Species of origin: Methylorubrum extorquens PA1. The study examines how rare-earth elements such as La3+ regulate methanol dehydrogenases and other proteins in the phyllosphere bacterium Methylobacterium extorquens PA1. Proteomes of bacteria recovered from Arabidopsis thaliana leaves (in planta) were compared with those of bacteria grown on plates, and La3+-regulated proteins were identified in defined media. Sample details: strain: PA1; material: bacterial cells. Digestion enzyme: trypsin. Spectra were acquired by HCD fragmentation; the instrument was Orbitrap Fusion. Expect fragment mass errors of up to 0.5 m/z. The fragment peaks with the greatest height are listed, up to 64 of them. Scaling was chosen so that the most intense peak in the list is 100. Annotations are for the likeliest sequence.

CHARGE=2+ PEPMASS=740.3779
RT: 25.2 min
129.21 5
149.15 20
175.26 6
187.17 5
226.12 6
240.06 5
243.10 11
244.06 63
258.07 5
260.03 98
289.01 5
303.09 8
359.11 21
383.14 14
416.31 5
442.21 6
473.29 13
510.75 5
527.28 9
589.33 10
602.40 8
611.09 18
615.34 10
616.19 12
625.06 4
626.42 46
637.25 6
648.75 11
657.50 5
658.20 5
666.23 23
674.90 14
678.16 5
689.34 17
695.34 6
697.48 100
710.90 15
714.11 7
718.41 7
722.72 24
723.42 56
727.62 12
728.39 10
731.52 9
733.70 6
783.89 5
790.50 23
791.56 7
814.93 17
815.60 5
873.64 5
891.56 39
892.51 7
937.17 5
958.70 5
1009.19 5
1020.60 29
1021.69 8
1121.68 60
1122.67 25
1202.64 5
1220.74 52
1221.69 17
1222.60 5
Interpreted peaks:
| m/z | ion |
|---|---|
| 175.26 | y1 |
| 416.31 | y3 |
| 473.29 | y4 |
| 602.40 | y5 |
| 689.34 | y6 |
| 790.50 | y7 |
| 891.56 | y8 |
| 1020.60 | y9 |
| 510.75 | y9^2 |
| 1121.68 | y10 |
| 1220.74 | y11 |
| 611.09 | y11^2 |
| 674.90 | y12^2 |
| 260.03 | b2 |
| 359.11 | b3 |
| 589.33 | b5 |
| 873.64 | y8-18 |
| 1202.64 | y11-18 |
| 243.10 | b2-17 |
| 442.21 | b4-18 |
| 731.52 | prec-18^2 |
| 791.56 | y7 13C |
| 892.51 | y8 13C |
| 1021.69 | y9 13C |
| 1122.67 | y10 13C |
| 1221.69 | y11 13C |
Potential peptides:
- MQVTETTSEGLKR, probability 99%
PTMs: none; Elemental formula: C60H106N18O23S; Precursor mass error: +0.9 ppm; Bond coverage: 11 of 12; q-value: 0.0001; From protein: Trigger factor (tig, A9W5F4); Protein's organism: Methylorubrum extorquens; Measured neutral mass: 1478.741 Da; Order taken from the database: L11-K12